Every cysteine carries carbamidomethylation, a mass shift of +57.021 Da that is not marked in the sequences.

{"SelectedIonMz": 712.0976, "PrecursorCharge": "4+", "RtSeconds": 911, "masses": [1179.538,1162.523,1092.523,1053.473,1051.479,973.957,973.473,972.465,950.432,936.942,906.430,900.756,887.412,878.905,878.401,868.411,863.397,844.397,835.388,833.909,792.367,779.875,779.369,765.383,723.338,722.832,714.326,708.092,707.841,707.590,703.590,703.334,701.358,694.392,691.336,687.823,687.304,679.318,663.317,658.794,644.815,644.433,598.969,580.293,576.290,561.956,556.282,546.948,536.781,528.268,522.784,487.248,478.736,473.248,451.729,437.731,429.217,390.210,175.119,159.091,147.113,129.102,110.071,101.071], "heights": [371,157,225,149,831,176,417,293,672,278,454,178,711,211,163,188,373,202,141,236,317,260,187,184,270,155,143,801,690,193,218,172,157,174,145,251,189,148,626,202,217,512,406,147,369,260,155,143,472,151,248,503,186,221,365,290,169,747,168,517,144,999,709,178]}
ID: KNN(+0.98)RQPYAVSELAGHQTSAESWGTGR (0.40); KN(+0.98)NRQPYAVSELAGHQTSAESWGTGR (0.35); KNNRQ(+0.98)PYAVSELAGHQTSAESWGTGR (0.25)
The peaks do not settle the modification site.
Protein match: Large ribosomal subunit protein uL4 (RPL4, P36578); Location: 46-71
What each peak is, taking the likeliest candidate: 1051.479 [y(10)]; 708.092 [p-NH3++++ isotope]; 390.210 [y(4)]; 887.412 [y(17)++]; 110.071 [imm. H]; 707.841 [p-NH3++++]; 950.432 [y(9)]; 663.317 [y(6)]; 159.091 [imm. W]; 487.248 [b(8)++]; 536.781 [b(9)++]; 906.430 [y(25)+++]; 973.473 [b(8)]; 598.969 [b(16)+++]; 863.397 [y(8)]; 1179.538 [y(11)]; 576.290 [y(5)]; 451.729 [b(7)++]; 792.367 [y(7)]; 972.465 [y(19)++]; 936.942 [y(18)++]; 723.338 [y(14)++ isotope]; 779.875 [y(15)++ isotope]; 833.909 [b(15)++]; 644.815 [b(11)++]; 878.905 [y(17)-NH3++]; 658.794 [y(12)++]; 707.590 [p-H2O++++]; 687.304 [y(13)++]; 868.411 [y(24)+++]; 779.369 [y(15)++]; 478.736 [b(8)-NH3++]; 765.383 [b(14)++]; 101.071 [imm. Q]; 175.119 [y(1)]; 878.401 [y(17)-H2O++]; 1162.523 [y(11)-NH3]; 701.358 [b(12)++]; 722.832 [y(14)++]; 556.282 [b(15)+++]; 528.268 [b(9)-NH3++]; 580.293 [b(10)++]; 714.326 [y(14)-NH3++]; 835.388 [y(16)-NH3++]

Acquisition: This one is from Homo sapiens. The digestion used trypsin. The data were collected using HCD fragmentation.